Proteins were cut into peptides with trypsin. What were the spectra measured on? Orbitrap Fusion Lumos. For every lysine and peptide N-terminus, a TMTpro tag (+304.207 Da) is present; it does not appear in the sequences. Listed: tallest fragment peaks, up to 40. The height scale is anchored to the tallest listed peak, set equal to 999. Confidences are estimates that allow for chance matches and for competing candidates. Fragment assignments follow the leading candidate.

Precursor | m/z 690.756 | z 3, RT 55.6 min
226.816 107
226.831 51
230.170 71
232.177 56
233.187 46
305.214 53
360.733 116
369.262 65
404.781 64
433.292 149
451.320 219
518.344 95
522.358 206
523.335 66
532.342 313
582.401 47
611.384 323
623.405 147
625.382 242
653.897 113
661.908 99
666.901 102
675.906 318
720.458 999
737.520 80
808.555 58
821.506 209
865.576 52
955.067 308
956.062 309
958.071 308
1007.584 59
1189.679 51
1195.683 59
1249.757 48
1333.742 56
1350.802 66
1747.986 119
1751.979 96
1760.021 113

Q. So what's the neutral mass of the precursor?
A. The expression (m/z − 1.00728) × 3 evaluates to 2069.246 Da.

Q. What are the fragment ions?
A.
m/z 451.32: y1 +K
m/z 522.36: y2 +A
m/z 623.41: y3 +T
m/z 720.46: y4 +P
m/z 360.73: y4^2+
m/z 821.51: y5 +T
m/z 1007.58: y6 +W
m/z 1333.74: y10
m/z 737.52: b1 +K
m/z 369.26: b1^2+
m/z 808.56: b2 +A
m/z 404.78: b2^2+
m/z 865.58: b3 +G
m/z 433.29: b3^2+
m/z 532.34: b5^2+ +PT
m/z 1249.76: b6 +W
m/z 625.38: b6^2+
m/z 1350.80: b7 +T
m/z 675.91: b7^2+
m/z 523.34: b5-H2O^2+
m/z 666.90: b7-H2O^2+
m/z 305.21: whole tag

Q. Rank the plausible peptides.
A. KAGPTWTPTAK
Certainty: very strong
Next best: -